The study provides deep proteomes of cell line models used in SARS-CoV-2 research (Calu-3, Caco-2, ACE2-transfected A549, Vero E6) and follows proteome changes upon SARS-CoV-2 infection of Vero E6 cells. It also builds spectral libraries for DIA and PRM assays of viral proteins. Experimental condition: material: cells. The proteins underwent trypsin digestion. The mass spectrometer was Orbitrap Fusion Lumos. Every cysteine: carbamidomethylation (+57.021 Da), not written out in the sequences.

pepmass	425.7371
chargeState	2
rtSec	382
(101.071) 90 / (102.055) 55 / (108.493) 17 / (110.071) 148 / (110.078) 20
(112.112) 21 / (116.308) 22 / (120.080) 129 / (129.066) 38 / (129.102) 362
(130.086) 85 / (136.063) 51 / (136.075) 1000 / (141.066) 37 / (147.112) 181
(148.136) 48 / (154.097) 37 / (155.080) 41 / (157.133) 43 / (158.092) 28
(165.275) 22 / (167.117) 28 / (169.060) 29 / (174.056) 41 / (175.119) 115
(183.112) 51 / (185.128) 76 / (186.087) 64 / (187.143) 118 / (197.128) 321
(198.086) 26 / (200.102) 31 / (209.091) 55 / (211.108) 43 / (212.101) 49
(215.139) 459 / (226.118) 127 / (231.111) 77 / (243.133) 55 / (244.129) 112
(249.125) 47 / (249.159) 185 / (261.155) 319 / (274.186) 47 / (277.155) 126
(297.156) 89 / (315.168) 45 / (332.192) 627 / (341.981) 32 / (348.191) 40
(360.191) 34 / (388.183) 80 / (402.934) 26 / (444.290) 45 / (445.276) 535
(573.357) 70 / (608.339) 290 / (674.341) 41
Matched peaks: y1+ at 147.112 | y2+ at 261.155 | y3+ at 332.192 | y4+ at 445.276 | y5+ at 608.339 | b2+ at 243.133 | y1-H2O+ at 129.102 | y1-NH3+ at 130.086 | y2-NH3+ at 244.129 | y3-NH3+ at 315.168 | b3-H2O+ at 388.183 | a1+ at 102.055 | a2+ at 215.139 | internal LA-CO at 157.133 | internal AN-CO at 158.092 | internal LA at 185.128 | internal AN at 186.087 | internal LY-CO at 249.159 | internal LY at 277.155 | internal YLA at 348.191 | imm(Y) at 136.075
Proposed sequence: ELYLANK
Estimated confidence: 95%
Other candidates: n/a
PTMs: none
Chemical formula: C39H63N9O12
Mass error: +0.0 ppm
Explained intensity: 68%
Bond coverage: 5 of 6
Neutral mass: 849.460 Da
Stretches of unproven order: E1-L2